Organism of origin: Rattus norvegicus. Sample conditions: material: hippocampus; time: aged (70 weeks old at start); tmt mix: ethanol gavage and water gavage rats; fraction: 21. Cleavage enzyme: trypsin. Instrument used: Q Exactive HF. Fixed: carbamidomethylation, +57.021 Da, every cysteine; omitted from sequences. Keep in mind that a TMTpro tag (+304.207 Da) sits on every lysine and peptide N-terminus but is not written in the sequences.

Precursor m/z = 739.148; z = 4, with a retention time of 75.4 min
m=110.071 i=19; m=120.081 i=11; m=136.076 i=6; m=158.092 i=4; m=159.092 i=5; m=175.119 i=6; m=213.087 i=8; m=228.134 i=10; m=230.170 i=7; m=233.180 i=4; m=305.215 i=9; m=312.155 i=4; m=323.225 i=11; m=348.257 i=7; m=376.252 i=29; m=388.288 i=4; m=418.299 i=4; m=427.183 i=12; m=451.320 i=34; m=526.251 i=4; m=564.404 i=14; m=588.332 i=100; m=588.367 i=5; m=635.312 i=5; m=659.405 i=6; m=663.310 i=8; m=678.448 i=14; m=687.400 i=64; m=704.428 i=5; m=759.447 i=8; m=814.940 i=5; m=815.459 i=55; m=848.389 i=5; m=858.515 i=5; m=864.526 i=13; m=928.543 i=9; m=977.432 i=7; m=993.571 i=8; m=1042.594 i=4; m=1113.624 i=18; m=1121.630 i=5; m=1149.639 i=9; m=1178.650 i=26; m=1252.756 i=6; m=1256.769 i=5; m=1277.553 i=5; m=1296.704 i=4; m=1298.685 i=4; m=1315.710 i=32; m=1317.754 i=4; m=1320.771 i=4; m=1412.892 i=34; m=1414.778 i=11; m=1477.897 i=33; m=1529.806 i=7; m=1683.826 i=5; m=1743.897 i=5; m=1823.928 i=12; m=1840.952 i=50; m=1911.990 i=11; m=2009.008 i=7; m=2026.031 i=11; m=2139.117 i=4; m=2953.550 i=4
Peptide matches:
#1 APDVQLNAPDVDVHGQEWNLK	0.99
Modifications: only the fixed ones | Molecular formula: C119[13C]14H207N31[15N]4O40 | Calculated monoisotopic mass: 2952.5591 Da | Matched intensity: 76% | Bond coverage: 19 of 20 | Protein: AHNAK nucleoprotein (Ahnak, A0ABK0LFP9) | Order taken from the database: P2-D3
Labelled peaks:
m=110.071 i=19 = immonium H; m=120.081 i=11 = unknown; m=136.076 i=6 = unknown; m=158.092 i=4 = unknown; m=159.092 i=5 = immonium W; m=175.119 i=6 = unknown; m=213.087 i=8 = internal PD; m=228.134 i=10 = internal VQ; m=230.170 i=7 = unknown; m=233.180 i=4 = unknown; m=305.215 i=9 = intact tag; m=312.155 i=4 = internal PDV; m=323.225 i=11 = unknown; m=348.257 i=7 = a(1)+; m=376.252 i=29 = b(1)+; m=388.288 i=4 = unknown; m=418.299 i=4 = unknown; m=427.183 i=12 = internal PDVD; m=451.320 i=34 = y(1)+; m=526.251 i=4 = internal PDVDV; m=564.404 i=14 = y(2)+; m=588.332 i=100 = b(3)+; m=588.367 i=5 = unknown; m=635.312 i=5 = unknown; m=659.405 i=6 = a(4)+; m=663.310 i=8 = internal PDVDVH; m=678.448 i=14 = y(3)+; m=687.400 i=64 = b(4)+; m=704.428 i=5 = unknown; m=759.447 i=8 = unknown; m=814.940 i=5 = y(11)++; m=815.459 i=55 = b(5)+; m=848.389 i=5 = unknown; m=858.515 i=5 = unknown; m=864.526 i=13 = y(4)+; m=928.543 i=9 = b(6)+; m=977.432 i=7 = unknown; m=993.571 i=8 = y(5)+; m=1042.594 i=4 = b(7)+; m=1113.624 i=18 = b(8)+; m=1121.630 i=5 = y(6)+; m=1149.639 i=9 = unknown; m=1178.650 i=26 = y(7)+; m=1252.756 i=6 = unknown; m=1256.769 i=5 = unknown; m=1277.553 i=5 = unknown; m=1296.704 i=4 = unknown; m=1298.685 i=4 = y(8)-NH3+; m=1315.710 i=32 = y(8)+; m=1317.754 i=4 = unknown; m=1320.771 i=4 = unknown; m=1412.892 i=34 = unknown; m=1414.778 i=11 = y(9)+; m=1477.897 i=33 = unknown; m=1529.806 i=7 = y(10)+; m=1683.826 i=5 = unknown; m=1743.897 i=5 = y(12)+; m=1823.928 i=12 = y(13)-NH3+; m=1840.952 i=50 = y(13)+; m=1911.990 i=11 = y(14)+; m=2009.008 i=7 = y(15)-NH3+; m=2026.031 i=11 = y(15)+; m=2139.117 i=4 = y(16)+; m=2953.550 i=4 = precursor+